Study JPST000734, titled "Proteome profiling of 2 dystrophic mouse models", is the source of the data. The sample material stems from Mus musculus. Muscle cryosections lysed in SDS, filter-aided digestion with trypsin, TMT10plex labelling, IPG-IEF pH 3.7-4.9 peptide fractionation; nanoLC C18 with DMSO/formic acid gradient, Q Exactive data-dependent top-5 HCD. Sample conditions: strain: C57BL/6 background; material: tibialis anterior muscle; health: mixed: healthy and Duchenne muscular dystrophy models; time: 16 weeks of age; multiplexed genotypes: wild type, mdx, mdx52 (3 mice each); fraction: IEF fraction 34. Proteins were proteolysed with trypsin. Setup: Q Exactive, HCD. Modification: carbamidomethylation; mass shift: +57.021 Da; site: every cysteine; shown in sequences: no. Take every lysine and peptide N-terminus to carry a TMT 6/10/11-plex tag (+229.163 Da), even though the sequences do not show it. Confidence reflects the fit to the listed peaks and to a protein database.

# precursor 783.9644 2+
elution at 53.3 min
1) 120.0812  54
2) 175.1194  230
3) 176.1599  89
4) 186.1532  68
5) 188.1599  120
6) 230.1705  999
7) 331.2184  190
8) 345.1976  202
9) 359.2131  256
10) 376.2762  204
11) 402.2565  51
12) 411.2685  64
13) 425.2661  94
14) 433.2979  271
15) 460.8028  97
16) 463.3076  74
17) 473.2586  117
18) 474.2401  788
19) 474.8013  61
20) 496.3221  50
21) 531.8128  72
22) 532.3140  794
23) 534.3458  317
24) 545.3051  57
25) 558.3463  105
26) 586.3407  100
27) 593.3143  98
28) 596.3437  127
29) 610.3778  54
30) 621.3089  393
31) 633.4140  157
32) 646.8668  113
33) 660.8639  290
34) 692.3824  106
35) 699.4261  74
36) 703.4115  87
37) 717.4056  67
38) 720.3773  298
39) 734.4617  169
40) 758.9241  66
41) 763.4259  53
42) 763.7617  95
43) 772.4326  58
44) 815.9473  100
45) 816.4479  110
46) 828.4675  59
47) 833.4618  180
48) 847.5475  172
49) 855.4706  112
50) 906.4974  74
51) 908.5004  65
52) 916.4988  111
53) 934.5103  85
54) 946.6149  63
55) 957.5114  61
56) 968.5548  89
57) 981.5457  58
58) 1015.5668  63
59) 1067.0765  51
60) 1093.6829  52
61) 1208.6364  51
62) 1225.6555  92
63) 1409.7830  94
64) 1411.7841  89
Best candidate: EDFVLTVTGK
Estimated confidence: 99%
Modified residues: only the fixed ones
Chemical formula: C66[13C]8H121N13[15N]2O21
Theoretical neutral mass: 1565.9071 Da
Share of listed intensity explained: 53%
Backbone bonds with an ion: 9 of 9
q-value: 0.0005
Identified fragments: 120.0812 immonium F; 230.1705 cleaved tag; 331.2184 a1; 359.2131 b1; 376.2762 y1; 433.2979 y2; 474.2401 b2; 534.3458 y3; 593.3143 a3; 596.3437 y9-NH3++; 621.3089 b3; 633.4140 y4; 692.3824 a4; 720.3773 b4; 734.4617 y5; 833.4618 b5; 847.5475 y6; 916.4988 b6-H2O; 934.5103 b6; 946.6149 y7; 1015.5668 b7-H2O; 1093.6829 y8